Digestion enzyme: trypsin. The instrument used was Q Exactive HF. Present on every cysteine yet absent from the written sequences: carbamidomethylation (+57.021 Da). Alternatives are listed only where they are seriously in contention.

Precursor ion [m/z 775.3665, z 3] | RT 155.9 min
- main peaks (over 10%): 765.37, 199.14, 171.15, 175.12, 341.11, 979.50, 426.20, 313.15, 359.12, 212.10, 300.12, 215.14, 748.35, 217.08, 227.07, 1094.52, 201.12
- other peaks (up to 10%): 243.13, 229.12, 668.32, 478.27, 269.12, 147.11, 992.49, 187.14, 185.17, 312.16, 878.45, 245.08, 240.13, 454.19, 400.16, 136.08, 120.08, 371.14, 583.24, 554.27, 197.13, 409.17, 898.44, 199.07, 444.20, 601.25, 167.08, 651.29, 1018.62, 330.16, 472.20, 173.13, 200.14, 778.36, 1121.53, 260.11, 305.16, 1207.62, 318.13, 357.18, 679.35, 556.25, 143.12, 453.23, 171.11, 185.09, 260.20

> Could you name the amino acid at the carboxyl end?
R, arginine.

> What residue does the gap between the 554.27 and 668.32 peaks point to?
That is a gap of 114.05, so it matches asparagine (N) (residue mass 114.04).

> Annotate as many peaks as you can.
175.12 y1 +R, 453.23 y3 +MF, 554.27 y4 +T, 668.32 y5 +N, 765.37 y6 +P, 878.45 y7 +L, 979.50 y8 +T, 1094.52 y9 +D, 1207.62 y10 +L, 245.08 b2 +ED, 359.12 b3 +N, 472.20 b4 +I, 601.25 b5 +E, 305.16 y2-NH3, 269.12 y4-NH3^2, 651.29 y5-NH3, 748.35 y6-NH3, 227.07 b2-H2O, 341.11 b3-H2O, 454.19 b4-H2O, 583.24 b5-H2O, 217.08 a2, 173.13 TV-CO internal, 187.14 TL-CO internal, 197.13 TL-H2O internal, 201.12 TV internal, 212.10 PN internal, 215.14 TL internal, 229.12 LD internal, 243.13 IE internal, 260.11 MQ internal, 312.16 LDT-H2O internal, 313.15 PNT internal, 330.16 LDT internal, 357.18 NIE internal, 120.08 immonium F

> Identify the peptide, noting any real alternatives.
EDNIEMQGTVLDTLPNTMFR 0.99